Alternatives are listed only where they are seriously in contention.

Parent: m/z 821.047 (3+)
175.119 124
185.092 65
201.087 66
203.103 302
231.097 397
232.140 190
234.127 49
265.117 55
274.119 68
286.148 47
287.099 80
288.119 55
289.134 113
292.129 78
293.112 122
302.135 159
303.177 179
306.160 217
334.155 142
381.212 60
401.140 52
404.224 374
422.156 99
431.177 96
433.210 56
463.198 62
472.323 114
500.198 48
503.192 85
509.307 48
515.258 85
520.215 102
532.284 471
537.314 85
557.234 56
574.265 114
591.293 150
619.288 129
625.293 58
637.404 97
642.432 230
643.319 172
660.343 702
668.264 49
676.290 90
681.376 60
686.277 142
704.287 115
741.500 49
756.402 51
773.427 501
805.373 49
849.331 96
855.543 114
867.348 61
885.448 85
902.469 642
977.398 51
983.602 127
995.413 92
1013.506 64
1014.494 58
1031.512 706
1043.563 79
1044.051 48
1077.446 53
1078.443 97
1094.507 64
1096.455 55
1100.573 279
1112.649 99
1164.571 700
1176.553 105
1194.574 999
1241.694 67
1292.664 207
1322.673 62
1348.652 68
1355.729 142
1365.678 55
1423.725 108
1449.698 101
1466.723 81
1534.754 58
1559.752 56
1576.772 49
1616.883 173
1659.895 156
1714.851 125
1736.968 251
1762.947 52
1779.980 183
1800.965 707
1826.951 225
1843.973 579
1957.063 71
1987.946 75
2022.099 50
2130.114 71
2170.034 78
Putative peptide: TEAESWYQTK[Carbamyl]YEELQQTAGR (confidence 0.90)
Calculated mass: 2460.1193 Da | Intensity explained: 52% | Backbone bonds with an ion: 17 of 19 | Order not fixed by the main ion series: T1-E2, S5-W6
Fragment assignments:
175.119	y1
201.087	internal EA
203.103	a2
231.097	b2
232.140	y2
265.117	internal YE-CO
274.119	internal SW
286.148	y3-NH3
288.119	internal AES
292.129	internal YQ
293.112	internal YE
302.135	b3
303.177	y3
404.224	y4
422.156	internal YEE
431.177	b4
500.198	b5-H2O
515.258	y5-NH3
532.284	y5
643.319	y6-NH3
660.343	y6
676.290	a6
686.277	b6-H2O
704.287	b6
756.402	y7-NH3
773.427	y7
867.348	b7
885.448	y8-NH3
902.469	y8
977.398	b8-H2O
995.413	b8
1013.506	y9-H2O
1014.494	y9-NH3
1031.512	y9
1078.443	b9-H2O
1096.455	b9
1176.553	y10-H2O
1194.574	y10
1348.652	y11-NH3
1365.678	y11
1449.698	y12-NH3
1466.723	y12
1576.772	y13-H2O

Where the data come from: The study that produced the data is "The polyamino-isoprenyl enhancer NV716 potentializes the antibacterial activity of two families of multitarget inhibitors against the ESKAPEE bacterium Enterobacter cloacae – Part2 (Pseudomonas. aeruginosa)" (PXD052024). The specimen is from Pseudomonas aeruginosa BWHPSA046. Experimental condition: strain: PAO1; material: total cell lysate; extract: streptavidin enrichment of desthiobiotin-clicked proteins. The digesting enzyme was trypsin. The instrument in this experiment was Q Exactive Plus. Where isotope peaks gave a fragment's charge, it was converted to its singly charged m/z.